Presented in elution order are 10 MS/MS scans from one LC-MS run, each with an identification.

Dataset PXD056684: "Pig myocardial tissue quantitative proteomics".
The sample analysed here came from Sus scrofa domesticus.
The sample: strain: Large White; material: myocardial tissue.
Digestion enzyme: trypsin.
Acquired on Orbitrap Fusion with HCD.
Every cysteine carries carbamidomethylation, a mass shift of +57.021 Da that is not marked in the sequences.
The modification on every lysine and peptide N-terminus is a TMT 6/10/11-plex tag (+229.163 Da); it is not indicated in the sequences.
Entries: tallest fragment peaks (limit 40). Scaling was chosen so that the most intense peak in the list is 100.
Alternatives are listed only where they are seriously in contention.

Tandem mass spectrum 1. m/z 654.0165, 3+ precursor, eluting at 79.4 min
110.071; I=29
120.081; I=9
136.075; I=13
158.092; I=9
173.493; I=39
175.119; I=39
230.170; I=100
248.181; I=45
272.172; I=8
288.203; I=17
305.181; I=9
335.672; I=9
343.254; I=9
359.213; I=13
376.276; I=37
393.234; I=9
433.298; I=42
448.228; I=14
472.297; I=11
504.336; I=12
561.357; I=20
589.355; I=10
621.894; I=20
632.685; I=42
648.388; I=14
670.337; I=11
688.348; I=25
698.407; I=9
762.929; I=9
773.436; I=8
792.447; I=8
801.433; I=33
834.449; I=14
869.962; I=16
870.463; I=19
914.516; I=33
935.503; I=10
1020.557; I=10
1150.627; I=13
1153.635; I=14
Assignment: LKFNESFAEM(+15.99)NR (strong)
Backbone bonds with an ion: 5 of 11 | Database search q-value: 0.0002
Labelled peaks:
- y1, 175.119
- b1, 343.254
- b6(2+), 589.355
- b8(2+), 698.407
- b9(2+), 762.929
- y1-NH3, 158.092
- prec-CH4SO(3+), 632.685
- immonium F, 120.081
- tag ion, 230.170

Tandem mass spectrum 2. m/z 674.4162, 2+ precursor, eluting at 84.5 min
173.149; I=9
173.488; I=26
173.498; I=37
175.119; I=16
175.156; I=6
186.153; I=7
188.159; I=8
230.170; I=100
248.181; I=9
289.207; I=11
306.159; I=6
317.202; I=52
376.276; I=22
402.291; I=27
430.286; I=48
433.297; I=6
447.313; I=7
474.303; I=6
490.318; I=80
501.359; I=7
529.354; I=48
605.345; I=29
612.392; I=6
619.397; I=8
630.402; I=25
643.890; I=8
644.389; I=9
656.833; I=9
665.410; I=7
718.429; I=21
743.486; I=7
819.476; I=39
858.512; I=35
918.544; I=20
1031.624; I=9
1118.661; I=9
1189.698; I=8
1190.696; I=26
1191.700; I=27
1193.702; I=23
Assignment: SIVTLDGGK (very strong)
Backbone bonds with an ion: 8 of 8 | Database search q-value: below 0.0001
Labelled peaks:
- y1, 376.276
- y2, 433.297
- y3, 490.318
- y4, 605.345
- y5, 718.429
- y6, 819.476
- y7, 918.544
- y8, 1031.624
- b1, 317.202
- b2, 430.286
- b3, 529.354
- b4, 630.402
- b5, 743.486
- b6, 858.512
- b4-H2O, 612.392
- a1, 289.207
- a2, 402.291
- a3, 501.359
- prec-H2O(2+), 665.410
- tag ion, 230.170

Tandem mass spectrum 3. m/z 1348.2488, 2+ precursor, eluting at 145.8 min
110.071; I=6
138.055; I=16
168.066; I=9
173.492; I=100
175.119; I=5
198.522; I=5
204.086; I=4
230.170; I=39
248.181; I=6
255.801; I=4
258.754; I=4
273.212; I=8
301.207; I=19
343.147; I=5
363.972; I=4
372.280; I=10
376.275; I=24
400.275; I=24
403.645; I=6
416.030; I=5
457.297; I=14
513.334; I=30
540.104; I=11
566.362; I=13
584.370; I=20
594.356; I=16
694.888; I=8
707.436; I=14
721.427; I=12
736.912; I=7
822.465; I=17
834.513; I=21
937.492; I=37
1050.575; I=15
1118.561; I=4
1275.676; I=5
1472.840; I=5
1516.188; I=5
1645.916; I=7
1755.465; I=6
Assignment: AVGHLDDLPGALSALSDLHAHK (very strong)
Backbone bonds with an ion: 15 of 21 | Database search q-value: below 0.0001
Labelled peaks:
- y1, 376.275
- y2, 513.334
- y3, 584.370
- y4, 721.427
- y5, 834.513
- y14, 1645.916
- b1, 301.207
- b2, 400.275
- b3, 457.297
- b4, 594.356
- b5, 707.436
- b6, 822.465
- b7, 937.492
- b8, 1050.575
- b11, 1275.676
- b12(2+), 694.888
- y3-H2O, 566.362
- a1, 273.212
- a2, 372.280
- immonium H, 110.071
- tag ion, 230.170

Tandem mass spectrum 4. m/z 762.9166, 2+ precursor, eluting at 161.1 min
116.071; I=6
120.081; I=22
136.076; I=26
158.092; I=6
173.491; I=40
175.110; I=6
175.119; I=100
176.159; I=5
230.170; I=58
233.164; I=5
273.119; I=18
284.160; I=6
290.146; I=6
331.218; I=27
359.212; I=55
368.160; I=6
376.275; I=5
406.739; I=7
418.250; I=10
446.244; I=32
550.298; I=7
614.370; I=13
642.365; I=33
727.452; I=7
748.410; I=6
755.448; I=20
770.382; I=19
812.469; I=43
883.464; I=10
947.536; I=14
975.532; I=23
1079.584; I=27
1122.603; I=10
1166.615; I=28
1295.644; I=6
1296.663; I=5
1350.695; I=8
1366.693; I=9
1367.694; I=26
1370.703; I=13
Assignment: ESPVLGYFIDR (very strong)
Backbone bonds with an ion: 9 of 10 | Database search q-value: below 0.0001
Labelled peaks:
- y1, 175.119
- y2, 290.146
- y4, 550.298
- y6, 770.382
- y7, 883.464
- y9, 1079.584
- y10, 1166.615
- b1, 359.212
- b2, 446.244
- b4, 642.365
- b5, 755.448
- b6, 812.469
- b7, 975.532
- b8, 1122.603
- y1-NH3, 158.092
- y2-NH3, 273.119
- a1, 331.218
- a2, 418.250
- a4, 614.370
- a5, 727.452
- a7, 947.536
- int. SPV, 284.160
- int. GYF, 368.160
- immonium F, 120.081
- immonium Y, 136.076
- tag ion, 230.170

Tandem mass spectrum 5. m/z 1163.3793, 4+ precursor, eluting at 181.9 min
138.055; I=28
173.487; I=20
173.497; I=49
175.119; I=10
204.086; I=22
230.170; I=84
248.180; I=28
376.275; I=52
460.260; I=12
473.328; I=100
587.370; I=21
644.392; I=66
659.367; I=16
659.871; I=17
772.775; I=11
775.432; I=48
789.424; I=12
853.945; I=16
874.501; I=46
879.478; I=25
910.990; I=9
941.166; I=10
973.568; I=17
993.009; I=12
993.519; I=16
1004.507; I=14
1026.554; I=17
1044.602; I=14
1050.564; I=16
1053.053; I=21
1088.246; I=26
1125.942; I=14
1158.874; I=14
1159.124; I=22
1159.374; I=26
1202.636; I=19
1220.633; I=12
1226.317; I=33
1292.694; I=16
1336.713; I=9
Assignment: TETVTAGDKSEELGLDSSKPSGTVADLTEAVVMGNPK (strong); or TETVTAGDKSEELGLDSSKPSGTVANLTEAVVMGNPK with an M+1 precursor (very weak)
More than one peptide fits the precursor and some of the fragments.
Backbone bonds with an ion: 15 of 36 | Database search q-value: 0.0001 | Source protein: Microtubule-associated protein (MAP4, A0A8D0QCQ8) | Protein positions: 1066-1102
Labelled peaks under the best match:
- y1, 376.275
- y2, 473.328
- y3, 587.370
- y4, 644.392
- y5, 775.432
- y6, 874.501
- y7, 973.568
- y8, 1044.602
- b2, 460.260
- b8, 1004.507
- b11(2+), 789.424
- b12(2+), 853.945
- b16(2+), 1053.053
- b19(3+), 879.478
- b24(3+), 1026.554
- b32(3+), 1292.694
- prec-H2O(4+), 1158.874
- prec-NH3(4+), 1159.124
- tag ion, 230.170
- prec-NH3(4+)+i, 1159.374

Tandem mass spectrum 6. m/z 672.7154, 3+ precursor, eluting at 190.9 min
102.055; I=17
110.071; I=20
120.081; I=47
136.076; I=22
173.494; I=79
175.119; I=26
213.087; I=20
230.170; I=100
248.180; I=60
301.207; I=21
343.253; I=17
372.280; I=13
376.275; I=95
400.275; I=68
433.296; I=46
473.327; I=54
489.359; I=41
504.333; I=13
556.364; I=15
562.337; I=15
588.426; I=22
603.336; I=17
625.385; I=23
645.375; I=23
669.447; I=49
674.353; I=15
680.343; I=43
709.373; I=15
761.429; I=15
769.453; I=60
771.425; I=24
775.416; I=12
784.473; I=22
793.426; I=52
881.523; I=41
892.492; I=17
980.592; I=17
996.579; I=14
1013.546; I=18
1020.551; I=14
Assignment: ESFSLVQVQPGVDIIR (strong)
Backbone bonds with an ion: 6 of 15 | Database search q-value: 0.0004
Labelled peaks:
- y1, 175.119
- y7, 769.453
- y9, 996.579
- b4, 680.343
- b5, 793.426
- b6, 892.492
- b7, 1020.551
- b5-H2O, 775.416
- immonium E, 102.055
- immonium F, 120.081
- tag ion, 230.170

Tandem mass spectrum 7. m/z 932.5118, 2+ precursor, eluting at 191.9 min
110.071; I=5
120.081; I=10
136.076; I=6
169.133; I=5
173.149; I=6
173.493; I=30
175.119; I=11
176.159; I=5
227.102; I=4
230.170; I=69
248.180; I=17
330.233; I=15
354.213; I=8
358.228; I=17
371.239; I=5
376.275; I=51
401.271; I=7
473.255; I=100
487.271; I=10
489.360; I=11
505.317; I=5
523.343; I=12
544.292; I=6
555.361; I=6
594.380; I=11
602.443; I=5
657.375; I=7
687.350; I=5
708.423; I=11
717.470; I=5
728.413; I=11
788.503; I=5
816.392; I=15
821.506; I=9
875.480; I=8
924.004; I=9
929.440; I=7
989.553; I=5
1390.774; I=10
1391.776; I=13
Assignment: QEGLAFFGTELAPVR (very strong)
Backbone bonds with an ion: 9 of 14 | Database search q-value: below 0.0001 | Source protein: Pre-B-cell leukemia homeobox interacting protein 1 (PBXIP1, A0A0B8RTE0) | Protein positions: 602-616
Labelled peaks:
- y1, 175.119
- y3, 371.239
- y5, 555.361
- b1, 358.228
- b2, 487.271
- b3, 544.292
- b4, 657.375
- b5, 728.413
- b6, 875.480
- y3-NH3, 354.213
- a1, 330.233
- prec-NH3(2+), 924.004
- immonium F, 120.081
- tag ion, 230.170
Probable second peptide in the scan: GADPEETILNAFK, charge 2, m/z 932.02; its peaks: y1 376.275, b3 473.255, y2 523.343, y3 594.380, y4 708.423, y5 821.506, b7 929.440, y10 1390.774

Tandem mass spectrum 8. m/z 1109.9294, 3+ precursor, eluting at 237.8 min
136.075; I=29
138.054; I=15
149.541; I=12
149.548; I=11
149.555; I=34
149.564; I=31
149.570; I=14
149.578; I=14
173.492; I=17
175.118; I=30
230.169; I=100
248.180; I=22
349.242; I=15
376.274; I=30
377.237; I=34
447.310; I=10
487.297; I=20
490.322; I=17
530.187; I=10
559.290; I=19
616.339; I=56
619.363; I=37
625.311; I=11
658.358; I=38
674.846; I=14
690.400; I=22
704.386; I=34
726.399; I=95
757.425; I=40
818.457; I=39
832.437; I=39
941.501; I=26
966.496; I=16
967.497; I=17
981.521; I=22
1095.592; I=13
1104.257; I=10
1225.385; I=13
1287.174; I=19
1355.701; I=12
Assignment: FLEAQYLTGGLIEPDTPGRVPLDEALQR (strong)
Backbone bonds with an ion: 12 of 27 | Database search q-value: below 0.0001
Labelled peaks:
- y1, 175.118
- y4, 487.297
- y5, 616.339
- y8, 941.501
- y13(2+), 726.399
- y15(2+), 832.437
- b1, 377.237
- b2, 490.322
- b3, 619.363
- b4, 690.400
- b5, 818.457
- b6, 981.521
- a1, 349.242
- prec-NH3(3+), 1104.257
- immonium Y, 136.075
- tag ion, 230.169

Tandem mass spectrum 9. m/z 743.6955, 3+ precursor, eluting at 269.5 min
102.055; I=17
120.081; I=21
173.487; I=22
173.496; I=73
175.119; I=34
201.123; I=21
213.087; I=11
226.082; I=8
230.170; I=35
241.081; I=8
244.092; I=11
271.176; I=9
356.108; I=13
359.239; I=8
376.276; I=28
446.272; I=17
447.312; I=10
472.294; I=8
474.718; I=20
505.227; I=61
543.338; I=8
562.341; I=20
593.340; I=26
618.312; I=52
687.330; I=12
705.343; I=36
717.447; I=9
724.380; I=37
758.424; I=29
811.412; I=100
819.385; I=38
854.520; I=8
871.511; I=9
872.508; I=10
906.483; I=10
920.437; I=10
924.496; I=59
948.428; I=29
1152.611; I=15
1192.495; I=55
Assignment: CDLSNEEDILSMFSAIR (very strong)
Backbone bonds with an ion: 15 of 16 | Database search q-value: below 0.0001
Labelled peaks:
- y1, 175.119
- y3, 359.239
- y4, 446.272
- y5, 593.340
- y6, 724.380
- y7, 811.412
- y8, 924.496
- y10, 1152.611
- y16(2+), 920.437
- b2, 505.227
- b3, 618.312
- b4, 705.343
- b5, 819.385
- b6, 948.428
- b8, 1192.495
- y2-NH3, 271.176
- y8-H2O, 906.483
- b4-H2O, 687.330
- int. LS, 201.123
- int. NE-H2O, 226.082
- int. NE, 244.092
- immonium E, 102.055
- immonium F, 120.081
- tag ion, 230.170

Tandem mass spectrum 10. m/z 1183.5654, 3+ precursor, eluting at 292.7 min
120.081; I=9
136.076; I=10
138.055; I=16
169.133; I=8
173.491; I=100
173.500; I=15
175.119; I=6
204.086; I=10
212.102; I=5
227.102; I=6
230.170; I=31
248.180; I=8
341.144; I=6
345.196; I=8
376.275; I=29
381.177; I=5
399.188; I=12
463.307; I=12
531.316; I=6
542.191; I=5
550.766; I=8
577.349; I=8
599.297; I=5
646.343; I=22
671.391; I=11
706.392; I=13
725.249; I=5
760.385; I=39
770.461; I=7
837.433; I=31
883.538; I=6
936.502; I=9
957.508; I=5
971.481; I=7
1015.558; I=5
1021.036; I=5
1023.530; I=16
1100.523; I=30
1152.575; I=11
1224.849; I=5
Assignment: GMLDNPNEPVSDLSYFDCIESVMENSK (strong)
Backbone bonds with an ion: 13 of 26 | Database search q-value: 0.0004
Labelled peaks:
- y1, 376.275
- y2, 463.307
- y3, 577.349
- y4, 706.392
- y5, 837.433
- y6, 936.502
- y7, 1023.530
- y8, 1152.575
- b3, 531.316
- b4, 646.343
- b5, 760.385
- b7, 971.481
- b8, 1100.523
- int. NP, 212.102
- int. EP, 227.102
- int. PNE, 341.144
- int. PVSD, 399.188
- immonium F, 120.081
- immonium Y, 136.076
- tag ion, 230.170